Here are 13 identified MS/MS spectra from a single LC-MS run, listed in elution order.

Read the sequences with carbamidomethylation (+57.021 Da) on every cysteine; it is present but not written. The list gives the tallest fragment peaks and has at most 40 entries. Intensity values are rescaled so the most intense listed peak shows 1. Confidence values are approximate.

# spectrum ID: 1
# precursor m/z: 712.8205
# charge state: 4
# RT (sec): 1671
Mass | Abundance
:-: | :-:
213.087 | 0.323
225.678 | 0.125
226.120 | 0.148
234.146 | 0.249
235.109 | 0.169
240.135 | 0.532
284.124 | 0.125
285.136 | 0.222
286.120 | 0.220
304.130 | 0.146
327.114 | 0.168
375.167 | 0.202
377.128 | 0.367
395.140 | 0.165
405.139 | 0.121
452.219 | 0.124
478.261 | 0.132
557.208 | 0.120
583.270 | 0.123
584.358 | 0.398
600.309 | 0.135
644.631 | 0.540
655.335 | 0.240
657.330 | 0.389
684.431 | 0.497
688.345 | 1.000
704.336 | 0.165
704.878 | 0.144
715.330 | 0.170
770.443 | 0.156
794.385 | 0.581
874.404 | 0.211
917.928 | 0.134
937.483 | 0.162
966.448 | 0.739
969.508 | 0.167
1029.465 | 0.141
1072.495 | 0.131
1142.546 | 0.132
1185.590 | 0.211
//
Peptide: FSCAPAAPDPSCPDGPHEAGAGEARPAR
Match confidence: 90%
Theoretical neutral mass: 2847.2453 Da | Error: +2.7 ppm
Interpreted peaks:
mz,ion
213.087,internal PD
235.109,b2
240.135,internal APA
284.124,internal APD
377.128,b3-H2O
395.140,b3
452.219,internal PAAPD
478.261,y10(2+)
557.208,internal PDPSC
583.270,y17(3+)
644.631,y19(3+)
688.345,y14(2+)
715.330,y21(3+)
794.385,y16(2+)
874.404,y17(2+)
917.928,y18(2+)
937.483,y10-H2O
966.448,y19(2+)
1072.495,y21(2+)

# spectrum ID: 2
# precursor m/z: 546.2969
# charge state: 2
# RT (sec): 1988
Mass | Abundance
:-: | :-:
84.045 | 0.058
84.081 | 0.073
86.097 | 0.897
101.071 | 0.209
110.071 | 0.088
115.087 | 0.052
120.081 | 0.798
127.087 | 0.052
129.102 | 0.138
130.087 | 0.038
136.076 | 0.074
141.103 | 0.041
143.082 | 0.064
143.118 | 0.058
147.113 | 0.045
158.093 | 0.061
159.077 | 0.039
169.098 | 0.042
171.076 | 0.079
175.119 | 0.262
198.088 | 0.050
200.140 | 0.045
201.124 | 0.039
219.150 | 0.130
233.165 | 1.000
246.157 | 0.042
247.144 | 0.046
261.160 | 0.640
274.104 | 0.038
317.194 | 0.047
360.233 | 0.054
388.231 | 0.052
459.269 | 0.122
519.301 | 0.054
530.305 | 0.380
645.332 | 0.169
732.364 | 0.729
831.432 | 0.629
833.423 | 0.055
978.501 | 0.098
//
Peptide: IFVSDAAAAAR
Match confidence: 99%
Theoretical neutral mass: 1090.5771 Da | Error: +2.0 ppm | Protein's organism: Streptomyces peucetius
Interpreted peaks:
mz,ion
86.097,imm. L/I
115.087,internal AA-CO
120.081,imm. F
143.082,internal AA
158.093,y1-NH3
175.119,y1
219.150,internal FV-CO
233.165,a2
246.157,y2
247.144,internal FV
261.160,b2
274.104,internal SDA
317.194,y3
388.231,y4
459.269,y5
530.305,y6
645.332,y7
732.364,y8
831.432,y9
978.501,y10

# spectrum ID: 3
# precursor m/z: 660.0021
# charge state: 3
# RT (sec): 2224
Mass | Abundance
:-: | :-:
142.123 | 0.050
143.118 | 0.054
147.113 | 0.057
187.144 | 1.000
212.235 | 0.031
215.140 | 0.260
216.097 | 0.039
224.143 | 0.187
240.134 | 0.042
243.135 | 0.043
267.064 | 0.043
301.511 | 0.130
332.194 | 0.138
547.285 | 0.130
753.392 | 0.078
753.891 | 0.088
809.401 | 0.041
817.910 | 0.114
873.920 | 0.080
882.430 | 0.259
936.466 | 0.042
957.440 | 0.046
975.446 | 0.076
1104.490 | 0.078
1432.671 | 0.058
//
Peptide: TLEEGQRVEFEISQGQK
Match confidence: 90%
Theoretical neutral mass: 1976.9803 Da | Error: +2.1 ppm | Protein's organism: Streptomyces peucetius
Interpreted peaks:
mz,ion
147.113,y1
187.144,a2
215.140,b2
216.097,internal SQ
243.135,internal LE
332.194,y3
547.285,y5
753.392,y13(2+)
753.891,y13(2+) M+1
809.401,y14-NH3(2+)
817.910,y14(2+)
873.920,y15-NH3(2+)
882.430,y15(2+)

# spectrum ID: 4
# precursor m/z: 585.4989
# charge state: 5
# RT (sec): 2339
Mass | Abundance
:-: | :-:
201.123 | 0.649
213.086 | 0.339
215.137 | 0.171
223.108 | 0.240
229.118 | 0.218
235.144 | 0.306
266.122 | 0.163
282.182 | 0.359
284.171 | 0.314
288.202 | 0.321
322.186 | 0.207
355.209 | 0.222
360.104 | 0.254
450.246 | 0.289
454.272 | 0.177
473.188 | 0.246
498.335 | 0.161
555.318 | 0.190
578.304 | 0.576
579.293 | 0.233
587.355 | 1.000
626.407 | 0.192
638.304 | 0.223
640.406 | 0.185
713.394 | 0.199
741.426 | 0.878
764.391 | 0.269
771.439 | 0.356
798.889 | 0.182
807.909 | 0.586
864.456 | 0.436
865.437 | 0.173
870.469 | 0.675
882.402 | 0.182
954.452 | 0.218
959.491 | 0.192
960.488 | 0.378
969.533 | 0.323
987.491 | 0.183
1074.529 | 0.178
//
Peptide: AIHQQPDGSYVLSVDRIDTDGTTVAHK
Match confidence: 90%
Theoretical neutral mass: 2922.4472 Da | Error: +3.7 ppm
Interpreted peaks:
mz,ion
284.171,y2
322.186,b3
355.209,y3
450.246,b4
454.272,y4
555.318,y5
578.304,b5
579.293,y11(2+)
713.394,y7
764.391,y14(2+)
807.909,y15(2+)
864.456,y16(2+)

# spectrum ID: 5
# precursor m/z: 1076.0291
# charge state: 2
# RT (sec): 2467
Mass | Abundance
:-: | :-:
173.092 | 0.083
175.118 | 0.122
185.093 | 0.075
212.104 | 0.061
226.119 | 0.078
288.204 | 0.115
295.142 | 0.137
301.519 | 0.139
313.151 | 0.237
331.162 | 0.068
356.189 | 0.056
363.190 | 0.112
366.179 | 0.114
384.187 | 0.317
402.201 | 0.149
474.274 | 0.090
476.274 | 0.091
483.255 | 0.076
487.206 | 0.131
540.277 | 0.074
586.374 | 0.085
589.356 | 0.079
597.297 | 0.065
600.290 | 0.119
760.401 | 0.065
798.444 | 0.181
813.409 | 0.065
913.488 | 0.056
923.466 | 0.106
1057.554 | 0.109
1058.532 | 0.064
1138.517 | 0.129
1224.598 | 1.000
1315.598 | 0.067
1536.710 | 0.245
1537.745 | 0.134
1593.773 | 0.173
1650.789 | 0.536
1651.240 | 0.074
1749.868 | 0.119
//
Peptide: SAATAVGGPSQPGFYGGTAGELR
Match confidence: 90%
Theoretical neutral mass: 2150.0392 Da | Error: +2.0 ppm
Interpreted peaks:
mz,ion
173.092,internal AT
175.118,y1
185.093,internal PS
212.104,b3-H2O
226.119,internal QP
288.204,y2
313.151,b4-H2O
331.162,b4
384.187,b5-H2O
402.201,b5
474.274,y4
483.255,b6-H2O
540.277,b7-H2O
597.297,b8-H2O
760.401,y8
923.466,y9
1224.598,y12
1593.773,y16
1650.789,y17
1749.868,y18

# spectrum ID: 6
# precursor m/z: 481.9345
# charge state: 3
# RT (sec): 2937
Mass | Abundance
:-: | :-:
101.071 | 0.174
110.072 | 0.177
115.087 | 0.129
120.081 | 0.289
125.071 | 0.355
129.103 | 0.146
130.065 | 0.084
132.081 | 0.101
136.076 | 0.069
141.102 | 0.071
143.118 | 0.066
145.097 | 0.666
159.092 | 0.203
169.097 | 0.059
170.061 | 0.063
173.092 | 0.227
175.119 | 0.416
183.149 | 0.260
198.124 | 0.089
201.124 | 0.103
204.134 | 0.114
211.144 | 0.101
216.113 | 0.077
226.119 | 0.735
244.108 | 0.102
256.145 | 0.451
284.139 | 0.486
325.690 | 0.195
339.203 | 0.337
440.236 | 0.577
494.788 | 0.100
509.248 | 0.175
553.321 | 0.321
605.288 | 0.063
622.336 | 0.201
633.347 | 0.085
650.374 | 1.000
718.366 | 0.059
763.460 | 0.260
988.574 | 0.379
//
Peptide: TAPWPQLPLGAHR
Match confidence: 99%
Theoretical neutral mass: 1442.7783 Da | Error: +2.4 ppm
Interpreted peaks:
mz,ion
101.071,imm. Q
110.072,imm. H
141.102,internal AP-CO
145.097,a2
159.092,imm. W
169.097,internal AP
173.092,b2
175.119,y1
183.149,internal LP-CO
198.124,internal PQ-CO
211.144,internal LP
226.119,internal PQ
256.145,internal PW-CO
284.139,internal PW
325.690,y6(2+)
339.203,internal PQL
440.236,y4
494.788,y9(2+)
509.248,internal PWPQ
553.321,y5
622.336,internal PWPQL
633.347,y6-NH3
650.374,y6
763.460,y7
988.574,y9

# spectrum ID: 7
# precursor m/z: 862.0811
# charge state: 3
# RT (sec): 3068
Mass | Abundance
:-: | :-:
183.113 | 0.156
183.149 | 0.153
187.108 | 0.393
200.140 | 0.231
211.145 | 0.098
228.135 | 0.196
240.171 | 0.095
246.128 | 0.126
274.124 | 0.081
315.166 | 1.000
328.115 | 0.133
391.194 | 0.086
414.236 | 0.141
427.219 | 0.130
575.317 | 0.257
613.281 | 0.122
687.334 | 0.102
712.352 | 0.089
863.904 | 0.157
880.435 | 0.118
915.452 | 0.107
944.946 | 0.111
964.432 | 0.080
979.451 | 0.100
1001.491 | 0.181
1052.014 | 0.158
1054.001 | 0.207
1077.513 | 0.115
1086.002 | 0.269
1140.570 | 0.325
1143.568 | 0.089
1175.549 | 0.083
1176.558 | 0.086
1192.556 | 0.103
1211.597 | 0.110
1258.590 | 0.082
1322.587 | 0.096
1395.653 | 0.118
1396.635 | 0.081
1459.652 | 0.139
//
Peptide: SVQVPLTDGEVHDLDAM[Oxidation]ADAITDR
Match confidence: 90%
Theoretical neutral mass: 2583.2123 Da | Error: +3.6 ppm | Protein's organism: Streptomyces peucetius
Interpreted peaks:
mz,ion
183.149,internal PL-CO
187.108,b2
200.140,internal VQ-CO
211.145,internal PL
228.135,internal VQ
315.166,b3
391.194,y3
414.236,b4
427.219,internal PLTD
575.317,y5
613.281,internal PLTDGE
880.435,b9-NH3
915.452,y9-CH4SO
979.451,y9
1054.001,y20-CH4SO(2+)
1086.002,y20(2+)
1143.568,y11-CH4SO
1258.590,y12-CH4SO
1322.587,y12
1395.653,y13-CH4SO
1459.652,y13

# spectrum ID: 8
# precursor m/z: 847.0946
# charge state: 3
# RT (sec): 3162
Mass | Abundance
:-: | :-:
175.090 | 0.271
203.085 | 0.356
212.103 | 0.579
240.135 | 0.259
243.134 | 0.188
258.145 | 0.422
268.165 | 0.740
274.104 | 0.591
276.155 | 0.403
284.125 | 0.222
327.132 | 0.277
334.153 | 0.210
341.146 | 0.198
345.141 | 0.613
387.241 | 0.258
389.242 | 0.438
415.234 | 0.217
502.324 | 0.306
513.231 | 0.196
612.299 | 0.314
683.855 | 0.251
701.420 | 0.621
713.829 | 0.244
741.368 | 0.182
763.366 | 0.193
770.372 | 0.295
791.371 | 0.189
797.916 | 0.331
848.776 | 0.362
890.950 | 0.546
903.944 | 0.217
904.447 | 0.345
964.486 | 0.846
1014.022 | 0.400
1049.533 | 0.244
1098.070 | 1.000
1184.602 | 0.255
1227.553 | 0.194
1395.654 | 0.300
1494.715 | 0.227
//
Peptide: ATGDPAVFWLDEGRAHDAQLIEK
Match confidence: 99%
Theoretical neutral mass: 2538.2503 Da | Error: +4.6 ppm
Interpreted peaks:
mz,ion
212.103,b3-H2O
243.134,internal IE
258.145,y2-H2O
268.165,internal PAV
274.104,internal TGD
276.155,y2
284.125,internal DPA
327.132,b4-H2O
334.153,internal FW
341.146,internal GDPA
345.141,b4
389.242,y3
415.234,internal PAVF
502.324,y4
513.231,b6
612.299,b7
683.855,y12(2+)
701.420,y6
741.368,y13(2+)
797.916,y14(2+)
890.950,y15(2+)
964.486,y16(2+)
1014.022,y17(2+)
1049.533,y18(2+)
1098.070,y19(2+)

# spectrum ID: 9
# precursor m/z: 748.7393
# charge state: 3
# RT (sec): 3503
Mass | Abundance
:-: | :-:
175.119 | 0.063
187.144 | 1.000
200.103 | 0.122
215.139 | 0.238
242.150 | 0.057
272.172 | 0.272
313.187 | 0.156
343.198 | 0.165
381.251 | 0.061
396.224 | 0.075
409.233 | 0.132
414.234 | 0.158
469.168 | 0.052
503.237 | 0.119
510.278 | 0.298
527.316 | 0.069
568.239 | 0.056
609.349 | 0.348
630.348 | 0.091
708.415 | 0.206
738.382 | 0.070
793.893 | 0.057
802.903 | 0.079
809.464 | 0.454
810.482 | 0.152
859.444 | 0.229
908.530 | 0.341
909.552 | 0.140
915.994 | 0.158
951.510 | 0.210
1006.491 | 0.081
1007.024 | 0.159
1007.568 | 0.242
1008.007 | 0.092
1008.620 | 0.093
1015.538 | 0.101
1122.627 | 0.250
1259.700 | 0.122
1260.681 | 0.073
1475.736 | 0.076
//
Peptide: TLQALLESEHDVVTVVTHPR
Match confidence: 99%
Theoretical neutral mass: 2243.1910 Da | Error: +2.3 ppm
Interpreted peaks:
mz,ion
175.119,y1
187.144,a2
200.103,internal QA
215.139,b2
242.150,internal LQ
272.172,y2
313.187,internal LQA
343.198,b3
396.224,b4-H2O
409.233,y3
414.234,b4
469.168,internal SEHD
510.278,y4
527.316,b5
609.349,y5
630.348,y11(2+)
708.415,y6
738.382,y13(2+)
793.893,y14-H2O(2+)
802.903,y14(2+)
809.464,y7
859.444,y15(2+)
908.530,y8
915.994,y16(2+)
951.510,y17(2+)
1007.024,y18-NH3(2+)
1015.538,y18(2+)
1122.627,y10
1259.700,y11

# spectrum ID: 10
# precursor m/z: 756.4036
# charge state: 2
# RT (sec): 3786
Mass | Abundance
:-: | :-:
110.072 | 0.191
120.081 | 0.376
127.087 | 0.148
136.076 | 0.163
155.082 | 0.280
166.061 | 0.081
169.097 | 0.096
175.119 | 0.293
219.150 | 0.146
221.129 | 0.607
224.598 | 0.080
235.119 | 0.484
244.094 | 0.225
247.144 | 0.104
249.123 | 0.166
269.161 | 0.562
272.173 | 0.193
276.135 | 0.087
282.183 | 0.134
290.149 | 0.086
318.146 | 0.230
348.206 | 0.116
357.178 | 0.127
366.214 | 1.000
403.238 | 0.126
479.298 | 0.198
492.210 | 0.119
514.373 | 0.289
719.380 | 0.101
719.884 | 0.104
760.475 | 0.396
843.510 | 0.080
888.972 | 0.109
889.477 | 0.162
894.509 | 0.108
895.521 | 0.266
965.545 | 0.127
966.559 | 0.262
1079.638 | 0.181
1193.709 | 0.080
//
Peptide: TFQDLM[Oxidation]PAILPHL
Match confidence: 99%
Theoretical neutral mass: 1510.7854 Da | Error: +4.8 ppm | Protein's organism: Streptomyces peucetius
Interpreted peaks:
mz,ion
110.072,imm. H
120.081,imm. F
169.097,internal PA
221.129,a2
235.119,internal PH
244.094,internal QD
249.123,b2
269.161,y2
276.135,internal FQ
282.183,internal PAI
348.206,y3-H2O
357.178,internal QDL
366.214,y3
479.298,y4
492.210,b4
760.475,y7
843.510,y8-CH4SO

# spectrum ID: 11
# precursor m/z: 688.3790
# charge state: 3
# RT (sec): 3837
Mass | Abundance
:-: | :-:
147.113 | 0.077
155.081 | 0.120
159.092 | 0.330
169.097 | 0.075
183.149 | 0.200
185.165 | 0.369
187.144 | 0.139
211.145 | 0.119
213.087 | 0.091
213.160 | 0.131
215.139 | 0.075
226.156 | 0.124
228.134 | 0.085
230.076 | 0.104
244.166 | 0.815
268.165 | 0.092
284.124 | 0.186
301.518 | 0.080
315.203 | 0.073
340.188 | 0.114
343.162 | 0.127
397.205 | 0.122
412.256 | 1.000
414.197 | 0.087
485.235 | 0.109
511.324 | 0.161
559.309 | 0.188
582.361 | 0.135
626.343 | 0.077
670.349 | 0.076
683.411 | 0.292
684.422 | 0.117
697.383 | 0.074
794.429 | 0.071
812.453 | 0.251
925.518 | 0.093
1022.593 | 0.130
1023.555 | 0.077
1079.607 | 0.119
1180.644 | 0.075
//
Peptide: VLDGGLAAWTGPLETAVPAPK
Match confidence: 99%
Theoretical neutral mass: 2062.1099 Da | Error: +2.6 ppm
Interpreted peaks:
mz,ion
147.113,y1
155.081,internal GP
159.092,imm. W
169.097,internal PA
183.149,internal PL-CO
185.165,a2
211.145,internal PL
213.160,b2
226.156,y2-H2O
228.134,internal GGL
230.076,internal DGG
244.166,y2
268.165,internal GPL
315.203,y3
340.188,internal PLE
343.162,internal LDGG
397.205,internal GPLE
412.256,y4
511.324,y5
582.361,y6
626.343,b7
683.411,y7
697.383,b8
812.453,y8
1022.593,y10
1079.607,y11
1180.644,y12

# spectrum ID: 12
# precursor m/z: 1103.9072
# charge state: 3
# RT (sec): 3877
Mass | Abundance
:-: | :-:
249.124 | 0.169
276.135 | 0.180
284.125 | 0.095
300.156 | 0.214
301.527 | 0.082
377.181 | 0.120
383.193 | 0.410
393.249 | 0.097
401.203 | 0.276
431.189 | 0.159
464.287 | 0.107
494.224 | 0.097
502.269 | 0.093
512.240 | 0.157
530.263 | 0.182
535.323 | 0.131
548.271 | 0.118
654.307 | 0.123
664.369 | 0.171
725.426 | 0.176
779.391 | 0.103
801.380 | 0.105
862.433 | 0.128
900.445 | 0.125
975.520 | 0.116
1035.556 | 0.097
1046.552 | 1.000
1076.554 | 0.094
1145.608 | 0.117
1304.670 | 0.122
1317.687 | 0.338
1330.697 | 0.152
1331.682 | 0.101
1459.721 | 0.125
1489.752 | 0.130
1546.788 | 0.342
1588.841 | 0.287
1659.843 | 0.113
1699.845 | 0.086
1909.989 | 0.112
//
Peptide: AEVTFQPGEGITGIHLTVEGQVPGLDEAAFVK
Match confidence: 90%
Theoretical neutral mass: 3308.6929 Da | Error: +2.1 ppm
Interpreted peaks:
mz,ion
249.124,internal TF
276.135,internal FQ
284.125,internal PGE
300.156,b3
377.181,internal TFQ
383.193,b4-H2O
393.249,y3
401.203,b4
464.287,y4
530.263,b5-H2O
535.323,y5
548.271,b5
664.369,y6
779.391,y7
1046.552,y10
1145.608,y11
1317.687,y26(2+)
1330.697,y13
1459.721,y14
1546.788,y30-NH3(2+)
1659.843,y16
1909.989,y18

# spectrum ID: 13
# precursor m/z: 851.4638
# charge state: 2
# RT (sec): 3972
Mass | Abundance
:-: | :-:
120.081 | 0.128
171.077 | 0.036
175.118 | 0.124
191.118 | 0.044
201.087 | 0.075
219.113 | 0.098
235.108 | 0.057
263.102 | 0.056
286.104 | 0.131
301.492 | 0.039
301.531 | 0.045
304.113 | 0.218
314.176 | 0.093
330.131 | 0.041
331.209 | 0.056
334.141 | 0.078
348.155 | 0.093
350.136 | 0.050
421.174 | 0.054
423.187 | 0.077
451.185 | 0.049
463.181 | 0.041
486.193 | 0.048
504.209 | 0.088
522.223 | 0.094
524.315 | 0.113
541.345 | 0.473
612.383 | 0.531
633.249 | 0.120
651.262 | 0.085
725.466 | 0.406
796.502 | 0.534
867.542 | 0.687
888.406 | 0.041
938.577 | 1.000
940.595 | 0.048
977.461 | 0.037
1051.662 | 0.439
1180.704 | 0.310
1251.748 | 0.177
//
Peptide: TSDFAEIAAALAPIGVR
Match confidence: 99%
Theoretical neutral mass: 1700.9097 Da | Error: +1.9 ppm
Interpreted peaks:
mz,ion
120.081,imm. F
171.077,b2-H2O
175.118,y1
191.118,internal FA-CO
201.087,internal AE
219.113,internal FA
235.108,internal DF-CO
263.102,internal DF
286.104,b3-H2O
304.113,b3
331.209,y3
334.141,internal DFA
348.155,internal FAE
350.136,internal SDF
421.174,internal SDFA
423.187,a4
451.185,b4
463.181,internal DFAE
504.209,b5-H2O
522.223,b5
524.315,y5-NH3
541.345,y5
612.383,y6
633.249,b6-H2O
651.262,b6
725.466,y7
796.502,y8
867.542,y9
888.406,b9-H2O
938.577,y10
977.461,b10
1051.662,y11
1180.704,y12
1251.748,y13

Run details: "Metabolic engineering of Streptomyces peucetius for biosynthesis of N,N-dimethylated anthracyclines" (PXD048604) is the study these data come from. Derived from Streptomyces peucetius subsp. caesius. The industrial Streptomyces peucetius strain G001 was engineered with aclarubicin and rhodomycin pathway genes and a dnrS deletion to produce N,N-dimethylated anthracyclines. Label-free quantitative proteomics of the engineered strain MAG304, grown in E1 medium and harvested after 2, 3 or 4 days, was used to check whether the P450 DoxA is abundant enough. Digest: trypsin. The peptide ions were fragmented by HCD; the mass spectrometer was Q Exactive HF.